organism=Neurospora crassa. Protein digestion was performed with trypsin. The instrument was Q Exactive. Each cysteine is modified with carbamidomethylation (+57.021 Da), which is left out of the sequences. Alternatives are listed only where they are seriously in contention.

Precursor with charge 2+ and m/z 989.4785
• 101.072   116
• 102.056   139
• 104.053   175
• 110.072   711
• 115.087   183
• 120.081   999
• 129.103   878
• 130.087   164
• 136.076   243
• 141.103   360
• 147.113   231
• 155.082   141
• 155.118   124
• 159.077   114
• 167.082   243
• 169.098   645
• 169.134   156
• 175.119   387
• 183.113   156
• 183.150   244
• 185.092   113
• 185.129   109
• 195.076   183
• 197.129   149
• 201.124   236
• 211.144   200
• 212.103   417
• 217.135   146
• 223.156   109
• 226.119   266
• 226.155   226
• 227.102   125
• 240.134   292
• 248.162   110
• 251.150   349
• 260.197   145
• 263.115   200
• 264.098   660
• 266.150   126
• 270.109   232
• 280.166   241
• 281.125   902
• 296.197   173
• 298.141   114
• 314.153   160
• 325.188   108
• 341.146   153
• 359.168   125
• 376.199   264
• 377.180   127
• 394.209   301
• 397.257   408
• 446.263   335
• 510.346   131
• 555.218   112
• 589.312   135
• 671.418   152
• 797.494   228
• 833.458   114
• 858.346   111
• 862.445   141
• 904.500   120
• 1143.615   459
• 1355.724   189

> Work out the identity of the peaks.
147.113 is y1+; 260.197 is y2+; 397.257 is y3+; 510.346 is y4+; 797.494 is y7+; 1355.724 is y13+; 212.103 is b2+; 129.103 is y1-H2O+; 130.087 is y1-NH3+; 195.076 is b2-NH3+; 281.125 is b3-H3PO4+; 394.209 is b4-H3PO4+; 102.056 is immonium E; 104.053 is immonium M; 110.072 is immonium H

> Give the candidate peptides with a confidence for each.
NPS[Phospho]LMGSDEAVSSLLHLK (85%)

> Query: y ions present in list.
y1, y2, y3, y4, y7 and y13.